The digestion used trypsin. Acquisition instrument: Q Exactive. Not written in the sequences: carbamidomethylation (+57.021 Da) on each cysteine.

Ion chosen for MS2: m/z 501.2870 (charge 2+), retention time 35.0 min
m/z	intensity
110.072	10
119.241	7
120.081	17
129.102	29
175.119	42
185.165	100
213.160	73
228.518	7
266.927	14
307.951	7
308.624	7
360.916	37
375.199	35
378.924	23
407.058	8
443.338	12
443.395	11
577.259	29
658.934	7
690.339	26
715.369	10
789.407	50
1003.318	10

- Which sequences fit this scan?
  VIVISDAER
Confidence: high, 99%

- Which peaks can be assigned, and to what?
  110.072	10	unknown
119.241	7	unknown
120.081	17	unknown
129.102	29	unknown
175.119	42	y1
185.165	100	a2
213.160	73	b2
228.518	7	unknown
266.927	14	unknown
307.951	7	unknown
308.624	7	unknown
360.916	37	unknown
375.199	35	y3
378.924	23	unknown
407.058	8	unknown
443.338	12	unknown
443.395	11	unknown
577.259	29	y5
658.934	7	unknown
690.339	26	y6
715.369	10	unknown
789.407	50	y7
1003.318	10	unknown

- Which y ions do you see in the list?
  y1, y3, y5, y6 and y7.

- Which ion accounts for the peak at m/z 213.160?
  Peak at m/z 213.160, assigned b2: the first 2 residues (VI), charge 1+.